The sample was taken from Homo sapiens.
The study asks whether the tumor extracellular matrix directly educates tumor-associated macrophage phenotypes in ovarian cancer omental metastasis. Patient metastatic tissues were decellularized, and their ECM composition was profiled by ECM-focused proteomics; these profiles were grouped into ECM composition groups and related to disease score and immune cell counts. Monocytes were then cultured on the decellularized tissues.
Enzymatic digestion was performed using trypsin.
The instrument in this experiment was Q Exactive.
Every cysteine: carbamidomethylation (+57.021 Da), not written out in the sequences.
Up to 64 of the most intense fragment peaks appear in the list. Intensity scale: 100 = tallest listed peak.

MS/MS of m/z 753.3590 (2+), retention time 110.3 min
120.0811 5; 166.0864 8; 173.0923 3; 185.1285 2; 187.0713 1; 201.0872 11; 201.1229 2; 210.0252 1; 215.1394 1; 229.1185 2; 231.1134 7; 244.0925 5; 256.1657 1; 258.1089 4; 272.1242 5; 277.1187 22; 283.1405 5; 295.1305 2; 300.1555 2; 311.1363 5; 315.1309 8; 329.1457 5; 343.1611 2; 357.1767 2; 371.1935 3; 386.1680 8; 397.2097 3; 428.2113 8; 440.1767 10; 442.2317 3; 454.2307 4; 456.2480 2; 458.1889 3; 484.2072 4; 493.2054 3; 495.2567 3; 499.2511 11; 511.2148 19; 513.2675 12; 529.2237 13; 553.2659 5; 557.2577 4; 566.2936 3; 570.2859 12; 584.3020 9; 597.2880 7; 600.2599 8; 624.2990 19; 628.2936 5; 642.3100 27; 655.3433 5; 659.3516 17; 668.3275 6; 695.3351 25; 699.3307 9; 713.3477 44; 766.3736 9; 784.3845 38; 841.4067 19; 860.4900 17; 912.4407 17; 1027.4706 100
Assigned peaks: immonium F (120.0811), y1+ (166.0864), internal-AE-CO (173.0923), internal-AL (185.1285), b2+ (187.0713), internal-AE (201.0872), internal-DI-CO (201.1229), internal-DI (229.1185), internal-GAD (244.0925), internal-ALA (256.1657), b3+ (258.1089), internal-AAE (272.1242), y2-H2O+ (277.1187), y2+ (295.1305), internal-ADI (300.1555), b4-H2O+ (311.1363), internal-AGAD (315.1309), b4+ (329.1457), internal-AAEA (343.1611), internal-GADI (357.1767), internal-ADIA (371.1935), b5-H2O+ (440.1767), b5+ (458.1889), b6-H2O+ (511.2148), b6+ (529.2237), b7-H2O+ (624.2990), b7+ (642.3100), b8-H2O+ (695.3351), b8+ (713.3477), b9-H2O+ (766.3736), b9+ (784.3845), b10+ (841.4067), b11+ (912.4407), b12+ (1027.4706)
Putative peptide: EGAAEALAAGADIAEF
Estimated confidence: 0.99
Not ruled out: none found
Molecular formula: C65H100N16O25
Explained intensity: 71%
Bonds covered: 13 of 15
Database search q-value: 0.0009
From protein: UDP-glucose:glycoprotein glucosyltransferase 1 (UGGT1, Q9NYU2)
Position in protein: 836-851
Species: Homo sapiens
Neutral mass: 1504.703 Da
Specificity: one end was not made by the enzyme
Residues whose order the peaks leave open: E1-G2, I13-A14